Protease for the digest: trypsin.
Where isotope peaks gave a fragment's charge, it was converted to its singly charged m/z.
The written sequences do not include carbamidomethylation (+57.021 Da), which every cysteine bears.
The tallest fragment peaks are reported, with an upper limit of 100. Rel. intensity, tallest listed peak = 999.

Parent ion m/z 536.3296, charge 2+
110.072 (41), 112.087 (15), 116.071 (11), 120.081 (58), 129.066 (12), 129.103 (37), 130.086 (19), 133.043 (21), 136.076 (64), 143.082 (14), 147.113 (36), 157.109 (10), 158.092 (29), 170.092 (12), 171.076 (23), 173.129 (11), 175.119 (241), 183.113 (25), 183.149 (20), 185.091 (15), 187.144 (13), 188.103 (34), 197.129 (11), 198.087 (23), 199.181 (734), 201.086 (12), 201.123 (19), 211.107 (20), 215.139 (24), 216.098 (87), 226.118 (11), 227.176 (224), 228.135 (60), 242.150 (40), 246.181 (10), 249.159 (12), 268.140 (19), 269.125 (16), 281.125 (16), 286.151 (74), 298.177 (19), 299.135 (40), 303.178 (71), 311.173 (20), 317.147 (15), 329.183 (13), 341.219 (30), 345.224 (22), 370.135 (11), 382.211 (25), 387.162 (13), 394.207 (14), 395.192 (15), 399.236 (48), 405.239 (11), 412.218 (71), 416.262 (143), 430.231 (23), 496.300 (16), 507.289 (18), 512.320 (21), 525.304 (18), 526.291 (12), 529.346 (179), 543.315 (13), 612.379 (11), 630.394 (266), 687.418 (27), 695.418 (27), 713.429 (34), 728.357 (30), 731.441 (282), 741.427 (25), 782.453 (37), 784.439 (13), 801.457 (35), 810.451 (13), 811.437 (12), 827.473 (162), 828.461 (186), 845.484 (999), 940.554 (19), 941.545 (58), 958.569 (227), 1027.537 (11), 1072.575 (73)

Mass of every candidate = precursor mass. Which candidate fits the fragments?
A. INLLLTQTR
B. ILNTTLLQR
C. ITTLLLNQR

Answer: B
The matched b and y ions number 5 for A, 11 for B and 4 for C.

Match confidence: 0.99
Identified fragments: 175.119 -> y1+, 303.178 -> y2+, 416.262 -> y3+, 529.346 -> y4+, 630.394 -> y5+, 731.441 -> y6+, 845.484 -> y7+, 958.569 -> y8+, 227.176 -> b2+, 341.219 -> b3+, 543.315 -> b5+, 157.109 -> y1-H2O+, 158.092 -> y1-NH3+, 286.151 -> y2-NH3+, 399.236 -> y3-NH3+, 512.320 -> y4-NH3+, 612.379 -> y5-H2O+, 713.429 -> y6-H2O+, 827.473 -> y7-H2O+, 828.461 -> y7-NH3+, 940.554 -> y8-H2O+, 941.545 -> y8-NH3+, 525.304 -> b5-H2O+, 526.291 -> b5-NH3+, 199.181 -> a2+, 187.144 -> internal TL-CO, 188.103 -> internal NT-CO, 197.129 -> internal TL-H2O, 198.087 -> internal NT-H2O, 215.139 -> internal TL, 216.098 -> internal NT, 228.135 -> internal LN, 242.150 -> internal LQ, 299.135 -> internal NTT-H2O, 311.173 -> internal LNT-H2O, 317.147 -> internal NTT, 329.183 -> internal LNT, 430.231 -> internal LNTT, 112.087 -> imm. R-NH3